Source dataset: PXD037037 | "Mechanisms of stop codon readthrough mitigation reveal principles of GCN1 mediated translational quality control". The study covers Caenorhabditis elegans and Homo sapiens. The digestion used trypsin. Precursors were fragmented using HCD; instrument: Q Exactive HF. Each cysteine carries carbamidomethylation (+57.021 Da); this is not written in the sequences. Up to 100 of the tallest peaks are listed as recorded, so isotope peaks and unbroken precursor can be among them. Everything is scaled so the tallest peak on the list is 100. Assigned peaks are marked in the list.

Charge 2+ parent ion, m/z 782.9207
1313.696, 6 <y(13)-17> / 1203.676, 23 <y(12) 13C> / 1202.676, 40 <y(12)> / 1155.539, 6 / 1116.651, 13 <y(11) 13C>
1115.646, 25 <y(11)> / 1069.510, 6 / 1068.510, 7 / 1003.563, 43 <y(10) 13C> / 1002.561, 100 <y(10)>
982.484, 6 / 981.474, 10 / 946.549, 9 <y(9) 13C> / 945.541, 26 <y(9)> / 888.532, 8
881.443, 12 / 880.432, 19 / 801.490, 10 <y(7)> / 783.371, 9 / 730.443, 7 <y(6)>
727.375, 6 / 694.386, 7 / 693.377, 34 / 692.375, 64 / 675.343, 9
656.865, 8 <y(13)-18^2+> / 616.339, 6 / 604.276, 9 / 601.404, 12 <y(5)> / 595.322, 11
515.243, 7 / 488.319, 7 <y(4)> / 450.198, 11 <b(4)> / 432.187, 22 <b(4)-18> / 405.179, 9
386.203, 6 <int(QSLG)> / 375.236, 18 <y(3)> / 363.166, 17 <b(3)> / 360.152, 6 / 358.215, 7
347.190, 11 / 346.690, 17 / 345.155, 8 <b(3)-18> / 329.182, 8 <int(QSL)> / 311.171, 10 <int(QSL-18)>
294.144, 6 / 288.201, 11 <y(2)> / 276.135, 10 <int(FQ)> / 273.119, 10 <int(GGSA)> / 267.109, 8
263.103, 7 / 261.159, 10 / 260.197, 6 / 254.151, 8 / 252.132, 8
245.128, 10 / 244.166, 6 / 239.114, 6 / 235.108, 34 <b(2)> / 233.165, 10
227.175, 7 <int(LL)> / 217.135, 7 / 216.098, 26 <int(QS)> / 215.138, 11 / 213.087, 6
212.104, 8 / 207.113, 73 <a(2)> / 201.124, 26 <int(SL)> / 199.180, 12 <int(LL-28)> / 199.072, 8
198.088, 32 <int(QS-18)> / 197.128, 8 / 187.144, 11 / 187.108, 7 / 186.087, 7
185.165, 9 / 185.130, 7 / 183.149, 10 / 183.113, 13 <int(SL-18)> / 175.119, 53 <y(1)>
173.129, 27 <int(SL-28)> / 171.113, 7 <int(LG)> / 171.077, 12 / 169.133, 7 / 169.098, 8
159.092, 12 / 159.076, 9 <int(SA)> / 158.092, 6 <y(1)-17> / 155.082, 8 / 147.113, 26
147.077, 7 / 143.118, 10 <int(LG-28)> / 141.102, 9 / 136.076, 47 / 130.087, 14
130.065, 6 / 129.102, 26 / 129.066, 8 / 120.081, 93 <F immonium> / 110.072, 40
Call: SFQSLGGSAELLSLR, 99%
PTMs: none; Mass error: +0.8 ppm; Backbone bonds with an ion: 12 of 14; Protein match: P-granule-associated novel protein 1 (pan-1, Q9U3A0); Location: 121-135; Protein's organism: Caenorhabditis elegans; Termini: one end was not made by the enzyme; Order not shown by the fragments: S1-F2, G7-S8